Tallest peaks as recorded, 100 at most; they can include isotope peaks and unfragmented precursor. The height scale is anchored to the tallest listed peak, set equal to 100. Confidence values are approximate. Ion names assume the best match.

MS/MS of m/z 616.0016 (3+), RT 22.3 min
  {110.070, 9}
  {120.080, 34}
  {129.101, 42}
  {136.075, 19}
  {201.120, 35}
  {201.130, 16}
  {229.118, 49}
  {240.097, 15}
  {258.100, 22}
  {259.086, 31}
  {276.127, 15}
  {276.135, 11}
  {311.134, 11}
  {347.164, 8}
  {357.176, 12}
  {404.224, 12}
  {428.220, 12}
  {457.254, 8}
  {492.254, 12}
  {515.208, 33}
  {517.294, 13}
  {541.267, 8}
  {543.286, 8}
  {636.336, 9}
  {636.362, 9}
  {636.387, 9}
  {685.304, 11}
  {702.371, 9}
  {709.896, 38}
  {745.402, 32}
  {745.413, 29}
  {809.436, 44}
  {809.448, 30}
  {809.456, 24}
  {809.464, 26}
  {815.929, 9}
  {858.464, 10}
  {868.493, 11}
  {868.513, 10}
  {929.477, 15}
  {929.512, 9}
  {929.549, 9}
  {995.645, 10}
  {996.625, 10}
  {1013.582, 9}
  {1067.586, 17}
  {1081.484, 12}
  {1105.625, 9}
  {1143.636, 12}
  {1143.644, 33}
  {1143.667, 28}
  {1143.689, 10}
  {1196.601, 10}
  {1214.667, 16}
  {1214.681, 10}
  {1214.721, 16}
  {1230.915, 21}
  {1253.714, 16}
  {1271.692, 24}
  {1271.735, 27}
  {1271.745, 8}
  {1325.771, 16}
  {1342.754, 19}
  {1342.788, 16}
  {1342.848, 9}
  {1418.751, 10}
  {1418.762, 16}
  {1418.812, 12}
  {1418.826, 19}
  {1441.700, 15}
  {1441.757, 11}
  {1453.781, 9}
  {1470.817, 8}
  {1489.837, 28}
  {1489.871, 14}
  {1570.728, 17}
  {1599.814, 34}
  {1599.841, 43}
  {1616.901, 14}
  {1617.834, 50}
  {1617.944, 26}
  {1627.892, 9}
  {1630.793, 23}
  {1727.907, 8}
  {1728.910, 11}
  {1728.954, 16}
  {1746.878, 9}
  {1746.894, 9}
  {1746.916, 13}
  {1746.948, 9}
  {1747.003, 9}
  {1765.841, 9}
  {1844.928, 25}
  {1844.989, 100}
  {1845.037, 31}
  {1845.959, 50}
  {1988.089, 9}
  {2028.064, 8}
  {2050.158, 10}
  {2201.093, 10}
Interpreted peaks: {"276.127": "y2", "404.224": "y3", "517.294": "y4", "702.371": "y6", "858.464": "y7", "929.512": "y8", "1143.644": "y10", "1271.692": "y11", "636.362": "y11++", "1418.762": "y12", "709.896": "y12++", "1489.837": "y13", "745.413": "y13++", "1617.834": "y14", "809.436": "y14++", "1746.916": "y15", "229.118": "b2", "357.176": "b3", "428.220": "b4", "258.100": "y2-H2O", "259.086": "y2-NH3", "1253.714": "y11-H2O", "1599.841": "y14-H2O", "1728.910": "y15-H2O", "685.304": "b6-H2O", "201.120": "a2", "1845.959": "prec", "120.080": "imm(F)"}
Best hit: VEQAFQTIARNALKQE, probability 0.99
Mods: none | Formula: C80H132N24O26 | Theoretical neutral mass: 1844.9745 Da | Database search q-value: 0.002 | From protein: Ras-related protein Rab-7a (RAB7A, P51149) | Taxon: Homo sapiens | Precursor neutral mass: 1844.983 Da

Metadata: Sample source (organism): Homo sapiens. Sample details: run type: fraction series; strain: IHW09063; material: HLA-homozygous B lymphoblastoid cells; medium: RPMI with 15% fetal bovine serum and sodium pyruvate; extract: HLA-DQ-bound peptides (SPVL3 antibody affinity eluate); fraction: RP-HPLC fraction 22. These peptides were analyzed without prior protease digestion. Analysis was carried out on TripleTOF 5600.